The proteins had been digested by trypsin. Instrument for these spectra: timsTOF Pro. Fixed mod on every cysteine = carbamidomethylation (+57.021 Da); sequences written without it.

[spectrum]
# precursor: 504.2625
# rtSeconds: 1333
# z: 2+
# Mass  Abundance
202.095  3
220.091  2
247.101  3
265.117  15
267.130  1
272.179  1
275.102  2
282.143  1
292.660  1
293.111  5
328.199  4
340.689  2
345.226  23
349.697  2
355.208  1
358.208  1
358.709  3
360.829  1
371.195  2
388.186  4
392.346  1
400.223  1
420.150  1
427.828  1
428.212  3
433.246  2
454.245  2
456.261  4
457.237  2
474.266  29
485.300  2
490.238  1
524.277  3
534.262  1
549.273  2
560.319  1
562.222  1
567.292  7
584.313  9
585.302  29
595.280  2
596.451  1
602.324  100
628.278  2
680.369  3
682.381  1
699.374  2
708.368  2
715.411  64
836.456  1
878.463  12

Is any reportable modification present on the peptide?
The answer is no.

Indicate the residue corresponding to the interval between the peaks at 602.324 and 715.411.
The gap comes to 113.087. The residue that fits is leucine or isoleucine (L/I), residue mass 113.084.

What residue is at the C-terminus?
Arginine, symbol R.

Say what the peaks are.
345.23 [y(3)+ +GLR]; 474.27 [y(4)+ +E]; 602.32 [y(5)+ +Q]; 715.41 [y(6)+ +I]; 358.21 [y(6)++]; 878.46 [y(7)+ +Y]; 293.11 [b(2)+ +EY]; 534.26 [b(4)+ +IQ]; 328.20 [y(3)-NH3+]; 456.26 [y(4)-H2O+]; 457.24 [y(4)-NH3+]; 584.31 [y(5)-H2O+]; 585.30 [y(5)-NH3+]; 292.66 [y(5)-H2O++]; 349.70 [y(6)-NH3++]; 275.10 [b(2)-H2O+]; 388.19 [b(3)-H2O+]; 265.12 [a(2)+]; 371.20 [internal IQE]; 428.21 [internal IQEG]

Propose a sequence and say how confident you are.
EYIQEGLR
Confidence: near certain

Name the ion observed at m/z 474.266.
The identity of the m/z 474.266 peak is y(4)+: the last 4 residues (EGLR), charge 1+.

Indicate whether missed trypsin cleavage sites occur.
Count: 0.

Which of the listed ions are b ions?
b2 and b4.

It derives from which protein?
SusD family protein (SAMN05444388_11092, A0A1M5SQE6), residues 433 to 440.